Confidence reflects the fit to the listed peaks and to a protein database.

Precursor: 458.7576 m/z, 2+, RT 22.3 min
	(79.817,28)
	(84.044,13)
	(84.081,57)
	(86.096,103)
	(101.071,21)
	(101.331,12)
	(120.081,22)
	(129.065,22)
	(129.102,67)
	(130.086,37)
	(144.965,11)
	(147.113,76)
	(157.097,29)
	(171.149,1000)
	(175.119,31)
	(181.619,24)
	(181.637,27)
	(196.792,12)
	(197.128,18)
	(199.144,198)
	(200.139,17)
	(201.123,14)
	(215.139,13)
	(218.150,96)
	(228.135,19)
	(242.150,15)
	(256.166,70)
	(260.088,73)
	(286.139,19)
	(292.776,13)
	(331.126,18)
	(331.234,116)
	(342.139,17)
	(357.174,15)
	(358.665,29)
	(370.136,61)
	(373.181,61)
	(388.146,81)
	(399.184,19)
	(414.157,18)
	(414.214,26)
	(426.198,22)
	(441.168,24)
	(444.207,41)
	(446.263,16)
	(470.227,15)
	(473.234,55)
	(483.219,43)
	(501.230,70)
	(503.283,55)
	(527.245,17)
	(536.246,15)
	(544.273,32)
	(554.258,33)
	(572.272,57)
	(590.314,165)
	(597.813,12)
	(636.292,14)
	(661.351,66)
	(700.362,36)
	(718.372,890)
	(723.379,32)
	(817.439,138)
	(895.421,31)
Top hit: VVGASGDLAK
Certainty: 0.99
Bonds covered: 9 of 9; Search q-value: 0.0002; Observed mass: 915.501 Da; Specificity: one end was not made by the enzyme
Ions assigned: 147.11 is y1; 218.15 is y2; 331.23 is y3; 446.26 is y4; 503.28 is y5; 590.31 is y6; 661.35 is y7; 718.37 is y8; 817.44 is y9; 199.14 is b2; 256.17 is b3; 129.10 is y1-H2O; 130.09 is y1-NH3; 200.14 is y2-H2O; 201.12 is y2-NH3; 700.36 is y8-H2O; 171.15 is a2; 101.07 is int. GA-CO; 129.07 is int. GA; 157.10 is int. VG; 228.14 is int. VGA; 260.09 is int. SGD; 286.14 is int. GDL; 331.13 is int. ASGD; 357.17 is int. GDLA; 84.08 is K-NH3 immonium; 86.10 is L/I immonium

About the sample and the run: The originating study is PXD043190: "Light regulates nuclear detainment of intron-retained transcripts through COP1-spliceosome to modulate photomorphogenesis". The sample was prepared from Arabidopsis thaliana. Experimental condition: genotype: DCS2 overexpression (YFP tag); treatment: immunoprecipitation bait DCS2 (YFP tag). Proteins were subjected to digestion with trypsin. Fragmentation by HCD; spectra measured on Orbitrap Fusion.